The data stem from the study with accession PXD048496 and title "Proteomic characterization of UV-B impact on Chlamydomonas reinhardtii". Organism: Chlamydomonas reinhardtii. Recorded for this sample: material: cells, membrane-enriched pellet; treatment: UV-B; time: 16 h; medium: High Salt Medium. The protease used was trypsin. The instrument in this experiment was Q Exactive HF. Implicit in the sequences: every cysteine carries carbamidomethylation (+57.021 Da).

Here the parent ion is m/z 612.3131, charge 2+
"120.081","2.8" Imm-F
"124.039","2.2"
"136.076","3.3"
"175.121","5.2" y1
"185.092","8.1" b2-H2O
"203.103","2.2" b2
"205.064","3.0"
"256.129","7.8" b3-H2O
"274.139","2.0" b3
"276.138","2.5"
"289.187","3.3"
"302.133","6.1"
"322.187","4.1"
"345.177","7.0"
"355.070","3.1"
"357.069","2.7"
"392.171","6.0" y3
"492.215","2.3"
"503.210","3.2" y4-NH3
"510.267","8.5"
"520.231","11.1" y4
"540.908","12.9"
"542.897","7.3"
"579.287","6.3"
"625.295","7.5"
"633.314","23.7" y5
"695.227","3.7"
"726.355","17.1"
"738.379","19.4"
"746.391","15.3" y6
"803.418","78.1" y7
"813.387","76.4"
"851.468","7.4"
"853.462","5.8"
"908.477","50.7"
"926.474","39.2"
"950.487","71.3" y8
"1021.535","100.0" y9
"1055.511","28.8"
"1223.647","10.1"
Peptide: TTAFGLLQGCR
Reliability: very high
Mods: only the fixed ones; Chemical formula: C52H86N16O16S; Precursor error: -1.0 ppm; Bond coverage: 8 of 10; Order not shown by the fragments: G9-C10